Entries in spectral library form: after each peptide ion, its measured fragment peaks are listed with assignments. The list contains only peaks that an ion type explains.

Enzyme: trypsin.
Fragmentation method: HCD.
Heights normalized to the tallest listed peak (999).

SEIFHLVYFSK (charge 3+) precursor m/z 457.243
147.113; 412 y1
189.087; 999 a2
213.160; 62 int(LV)
216.134; 76 y2-H2O
217.081; 458 b2
223.155; 89 int(HL-CO)
234.144; 445 y2
235.107; 47 int(FS)
251.151; 144 int(HL)
257.140; 160 int(FH-CO)
263.136; 41 int(VY)
285.134; 340 int(FH)
350.219; 162 int(HLV)
376.224; 139 int(LVY)
381.213; 290 y3
398.219; 413 int(IFH)
447.248; 612 y7++
497.286; 59 int(FHLV)
513.283; 51 int(HLVY)
520.785; 209 y8++
544.276; 324 y4
577.325; 72 y9++
577.829; 74 y9++ iso1
643.347; 314 y5
727.379; 50 b6
756.430; 469 y6
893.493; 210 y7
1040.554; 64 y8
Confidence in the match: 99%

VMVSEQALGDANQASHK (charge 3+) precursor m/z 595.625
147.112; 88 y1
187.107; 42 int(VS)
189.087; 39 int(SE-CO)
199.071; 32 int(SE-H2O)
200.102; 101 int(QA)
203.121; 970 a2
217.081; 111 int(SE)
231.116; 488 b2
240.096; 83 int(EQ-H2O)
258.106; 70 int(EQ)
266.161; 31 y2-H2O
284.171; 159 y2
330.185; 34 b3
345.139; 217 int(SEQ)
371.204; 165 y3
416.178; 259 int(SEQA)
442.241; 116 y4
444.210; 35 int(VSEQ)
520.762; 35 y10++
521.260; 37 y10++ iso1
611.309; 95 y12-H2O++
611.802; 98 y12-NH3++
620.305; 36 y12++
667.314; 38 y6-NH3
684.345; 107 y6
684.826; 43 y13++
755.380; 231 y7
777.879; 75 y15++
870.407; 152 y8
909.415; 94 y9-H2O
927.426; 999 y9
1040.514; 412 y10
1111.546; 318 y11
1222.581; 41 y12-NH3
Confidence in the match: 99%

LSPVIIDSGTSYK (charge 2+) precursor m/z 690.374
147.112; 102 y1
157.097; 19 int(SP-CO)
169.133; 745 int(PV-CO)
173.128; 117 a2
183.112; 19 b2-H2O
185.093; 23 int(SP)
185.165; 153 int(VI-CO)
197.128; 731 int(PV)
201.123; 92 b2
213.159; 34 int(VI)
280.165; 43 b3-H2O
284.160; 97 int(SPV)
310.177; 75 y2
310.212; 249 int(PVI)
369.247; 32 a4
397.203; 35 y3
397.246; 111 b4
498.258; 34 y4
555.277; 89 y5
590.318; 201 y11++
642.306; 288 y6
757.335; 457 y7
870.419; 829 y8
983.502; 999 y9
1082.572; 202 y10
1179.626; 189 y11
Confidence in the match: 99%